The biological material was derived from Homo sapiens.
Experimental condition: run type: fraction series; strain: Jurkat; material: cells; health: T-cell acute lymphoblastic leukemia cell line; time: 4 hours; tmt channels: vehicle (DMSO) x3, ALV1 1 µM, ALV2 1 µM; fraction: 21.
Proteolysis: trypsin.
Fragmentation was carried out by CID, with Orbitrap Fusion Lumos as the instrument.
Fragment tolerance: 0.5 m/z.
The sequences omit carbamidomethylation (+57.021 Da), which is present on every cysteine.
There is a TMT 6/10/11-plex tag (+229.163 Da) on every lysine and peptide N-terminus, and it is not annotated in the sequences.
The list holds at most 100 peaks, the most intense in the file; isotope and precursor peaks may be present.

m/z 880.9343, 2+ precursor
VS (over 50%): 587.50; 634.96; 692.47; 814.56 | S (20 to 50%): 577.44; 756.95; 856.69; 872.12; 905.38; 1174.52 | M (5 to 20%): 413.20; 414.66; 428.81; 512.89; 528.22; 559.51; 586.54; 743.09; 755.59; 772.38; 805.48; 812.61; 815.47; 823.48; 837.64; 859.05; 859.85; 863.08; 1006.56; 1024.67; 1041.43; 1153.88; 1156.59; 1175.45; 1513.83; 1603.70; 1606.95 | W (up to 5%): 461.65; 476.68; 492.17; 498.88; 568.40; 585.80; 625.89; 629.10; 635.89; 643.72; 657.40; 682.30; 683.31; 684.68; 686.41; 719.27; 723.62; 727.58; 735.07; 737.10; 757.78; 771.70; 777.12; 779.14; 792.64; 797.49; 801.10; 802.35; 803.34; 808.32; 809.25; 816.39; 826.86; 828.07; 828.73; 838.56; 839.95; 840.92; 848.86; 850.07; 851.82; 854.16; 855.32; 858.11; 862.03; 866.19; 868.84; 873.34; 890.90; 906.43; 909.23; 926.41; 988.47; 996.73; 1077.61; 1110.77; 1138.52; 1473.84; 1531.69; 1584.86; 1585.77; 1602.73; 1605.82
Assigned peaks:
814.56,b11++
587.50,b1
692.47,b9++
634.96,b8++
856.69,b4
1174.52,y11
756.95,b10++
905.38,y8
577.44,b7++
872.12,prec-H2O++
512.89,b6++
755.59,b3
559.51,a1
1156.59,y11-H2O
805.48,b11-H2O++
1006.56,y9
1175.45,y11 13C
1153.88,b7
1024.67,b6
828.73,a4
988.47,y9-H2O
684.68,b2
808.32,y7
996.73,a6
906.43,y8 13C
727.58,a3
719.27,y6-H2O
Possible sequences:
  KPATPAEDDEDD, 0.99
Modified residues: only the fixed ones
Elemental formula: C68[13C]8H119N15[15N]2O30
Error: +1.3 ppm
Protein match: Elongation factor 1-delta (EEF1D, P29692)
Protein's organism: Homo sapiens
Precursor neutral mass: 1759.854 Da
Peptide ends: one end was not made by the enzyme
Order not shown by the fragments: none